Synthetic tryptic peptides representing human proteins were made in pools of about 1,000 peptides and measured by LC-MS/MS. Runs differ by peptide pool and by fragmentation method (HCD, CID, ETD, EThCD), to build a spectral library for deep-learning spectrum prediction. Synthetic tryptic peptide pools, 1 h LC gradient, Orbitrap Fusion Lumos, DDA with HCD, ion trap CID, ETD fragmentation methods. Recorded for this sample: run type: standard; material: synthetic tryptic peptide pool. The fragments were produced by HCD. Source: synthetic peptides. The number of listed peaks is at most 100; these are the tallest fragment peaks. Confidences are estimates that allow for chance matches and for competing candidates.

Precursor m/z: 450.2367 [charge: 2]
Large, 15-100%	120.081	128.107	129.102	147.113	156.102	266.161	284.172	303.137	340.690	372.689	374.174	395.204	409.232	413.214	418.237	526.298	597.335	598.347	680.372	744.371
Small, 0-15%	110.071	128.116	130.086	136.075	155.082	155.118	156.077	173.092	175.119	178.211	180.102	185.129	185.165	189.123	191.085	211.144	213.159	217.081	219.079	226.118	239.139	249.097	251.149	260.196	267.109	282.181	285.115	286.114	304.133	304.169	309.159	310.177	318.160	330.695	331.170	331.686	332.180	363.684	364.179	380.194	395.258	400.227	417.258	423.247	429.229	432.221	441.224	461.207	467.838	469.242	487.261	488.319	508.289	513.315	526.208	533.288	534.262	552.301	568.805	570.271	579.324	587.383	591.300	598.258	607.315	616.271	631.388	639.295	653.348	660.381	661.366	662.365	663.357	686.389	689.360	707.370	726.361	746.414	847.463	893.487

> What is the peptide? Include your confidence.
[Acetyl]-LM[Oxidation]ALEHK
Reliability: 0.90

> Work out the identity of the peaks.
m/z 147.11: y1
m/z 284.17: y2
m/z 413.21: y3
m/z 526.30: y4
m/z 597.34: y5
m/z 744.37: y6
m/z 372.69: y6++
m/z 156.10: b1
m/z 303.14: b2
m/z 374.17: b3
m/z 487.26: b4
m/z 129.10: y1-H2O
m/z 130.09: y1-NH3
m/z 266.16: y2-H2O
m/z 395.20: y3-H2O
m/z 508.29: y4-H2O
m/z 579.32: y5-H2O
m/z 680.37: y6-CH4SO
m/z 726.36: y6-H2O
m/z 340.69: y6-CH4SO++
m/z 363.68: y6-H2O++
m/z 364.18: y6-NH3++
m/z 239.14: b2-CH4SO
m/z 310.18: b3-CH4SO
m/z 552.30: b5-CH4SO
m/z 689.36: b6-CH4SO
m/z 128.11: a1
m/z 418.24: precursor-CH4SO++
m/z 185.13: AL internal
m/z 191.09: M[Oxidation]A-CO internal
m/z 219.08: M[Oxidation]A internal
m/z 249.10: EH-H2O internal
m/z 267.11: EH internal
m/z 380.19: LEH internal
m/z 461.21: M[Oxidation]ALE internal
m/z 110.07: immonium H

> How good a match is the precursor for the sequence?
Theoretical m/z = 450.2364, thus error = +0.7 ppm.

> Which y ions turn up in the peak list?
y1, y2, y3, y4, y5 and y6.

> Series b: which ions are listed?
b1, b2, b3 and b4.

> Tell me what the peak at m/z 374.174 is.
The ion observed at m/z 374.174 is b3. It represents the first 3 residues (LMA), charge 1+.